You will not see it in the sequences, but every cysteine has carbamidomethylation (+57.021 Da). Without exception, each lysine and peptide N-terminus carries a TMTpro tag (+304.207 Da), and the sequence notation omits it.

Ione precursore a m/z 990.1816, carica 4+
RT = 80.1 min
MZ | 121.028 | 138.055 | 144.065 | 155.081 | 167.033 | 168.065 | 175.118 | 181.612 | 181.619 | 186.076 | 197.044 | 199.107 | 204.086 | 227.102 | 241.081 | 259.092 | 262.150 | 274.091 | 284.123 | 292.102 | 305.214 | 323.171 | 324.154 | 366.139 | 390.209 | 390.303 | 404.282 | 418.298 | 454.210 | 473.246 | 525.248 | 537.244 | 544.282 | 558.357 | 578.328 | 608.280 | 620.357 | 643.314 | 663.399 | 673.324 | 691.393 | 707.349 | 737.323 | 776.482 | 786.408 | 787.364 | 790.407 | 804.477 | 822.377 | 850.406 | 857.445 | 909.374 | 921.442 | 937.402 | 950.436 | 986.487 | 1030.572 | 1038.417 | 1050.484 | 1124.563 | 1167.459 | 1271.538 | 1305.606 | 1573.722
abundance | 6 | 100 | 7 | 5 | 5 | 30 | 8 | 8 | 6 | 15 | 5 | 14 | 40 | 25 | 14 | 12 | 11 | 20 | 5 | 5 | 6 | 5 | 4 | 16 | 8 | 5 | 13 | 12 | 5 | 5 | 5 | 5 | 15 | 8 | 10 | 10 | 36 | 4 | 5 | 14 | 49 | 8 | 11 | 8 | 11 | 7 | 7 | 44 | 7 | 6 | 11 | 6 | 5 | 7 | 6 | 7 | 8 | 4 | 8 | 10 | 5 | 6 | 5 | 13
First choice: VTDALPEPEPPGAMAAS[Phospho]EDEEEEEEALEAM[Oxidation]QSR
How sure: 0.90
Modified residues: phosphorylation on S17 and oxidation on M30; Share of listed intensity explained: 41%; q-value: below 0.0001; Protein match: Charged multivesicular body protein 3 (CHMP3, Q9Y3E7); Protein positions: 184-216; Taxon: Homo sapiens
Explained peaks:
* 175.12 = y1
* 262.15 = y2
* 390.21 = y3
* 537.24 = y4
* 608.28 = y5
* 737.32 = y6
* 850.41 = y7
* 921.44 = y8
* 1050.48 = y9
* 404.28 = b1
* 620.36 = b3
* 691.39 = b4
* 804.48 = b5
* 1030.57 = b7
* 473.25 = y4-CH4SO
* 544.28 = y5-CH4SO
* 673.32 = y6-CH4SO
* 786.41 = y7-CH4SO
* 857.45 = y8-CH4SO
* 986.49 = y9-CH4SO
* 663.40 = a4
* 776.48 = a5
* 323.17 = internal PPGA
* 324.15 = internal PEP
* 454.21 = internal PPGAM
* 525.25 = internal PPGAMA
* 305.21 = tag ion

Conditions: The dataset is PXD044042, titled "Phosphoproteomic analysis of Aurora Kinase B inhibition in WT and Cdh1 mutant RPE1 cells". Biological source: Homo sapiens. Protease: trypsin. Instrument used: Orbitrap Eclipse. Fragmentation used: HCD.